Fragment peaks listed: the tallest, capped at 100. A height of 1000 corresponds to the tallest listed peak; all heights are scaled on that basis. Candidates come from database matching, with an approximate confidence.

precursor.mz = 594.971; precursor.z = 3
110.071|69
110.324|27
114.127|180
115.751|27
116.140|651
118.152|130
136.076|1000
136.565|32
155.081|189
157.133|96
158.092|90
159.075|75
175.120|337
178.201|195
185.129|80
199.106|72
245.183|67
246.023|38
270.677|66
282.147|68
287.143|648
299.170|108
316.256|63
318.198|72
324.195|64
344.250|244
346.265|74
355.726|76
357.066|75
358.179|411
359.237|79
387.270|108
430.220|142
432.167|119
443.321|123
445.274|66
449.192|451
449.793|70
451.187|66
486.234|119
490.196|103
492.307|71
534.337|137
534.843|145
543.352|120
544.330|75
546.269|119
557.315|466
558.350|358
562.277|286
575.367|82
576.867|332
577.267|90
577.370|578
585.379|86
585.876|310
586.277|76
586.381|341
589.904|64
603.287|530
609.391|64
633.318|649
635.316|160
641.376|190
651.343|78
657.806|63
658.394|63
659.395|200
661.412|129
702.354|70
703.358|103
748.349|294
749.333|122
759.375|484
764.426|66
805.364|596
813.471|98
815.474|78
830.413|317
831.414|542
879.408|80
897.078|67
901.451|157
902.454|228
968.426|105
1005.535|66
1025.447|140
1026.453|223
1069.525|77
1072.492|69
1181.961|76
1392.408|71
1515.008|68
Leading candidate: (+32.06)-LTVVDTPGYGDAINC(+57.02)R, probability 90%
Formula: C76H119[2H]4N21O26S
Calculated monoisotopic mass: 1781.8920 Da
Intensity explained: 28%
Backbone bonds with an ion: 10 of 15
Protein: Septin-2 (Septin2, P42208)
Neutral mass: 1781.891 Da
Stretches of unproven order: L1-V3, V4-T6, N14-C15
Interpreted peaks: 118.152 -> a1 | 136.076 -> Y immonium | 158.092 -> y1-NH3 | 175.120 -> y1 | 299.170 -> int(AIN) | 346.265 -> b3 | 432.167 -> y3-NH3 | 449.192 -> y3 | 490.196 -> int(PGYGD) | 562.277 -> y4 | 633.318 -> y5 | 661.412 -> b6 | 748.349 -> y6 | 805.364 -> y7 | 815.474 -> b8 | 968.426 -> y8 | 1025.447 -> y9

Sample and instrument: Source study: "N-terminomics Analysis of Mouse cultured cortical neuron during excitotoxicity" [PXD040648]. The sample derives from Mus musculus. RIPA lysates, acetone precipitation, reduction/alkylation, light/heavy formaldehyde dimethylation, 1:1 mixing, trypsin digestion, polyglycerol-aldehyde negative selection of N-terminal peptides (TAILS), SDB-RPS desalting, fractionation, LC-MS/MS on LTQ-Orbitrap. Experimental condition: strain: C57BL/6; material: primary cortical neurons (embryonic, 7 days in vitro); medium: neurobasal medium with B27; extract: N-terminal peptide enrichment (TAILS); fraction: fraction 1. The peptides result from digestion with trypsin. Acquired on LTQ Orbitrap with HCD.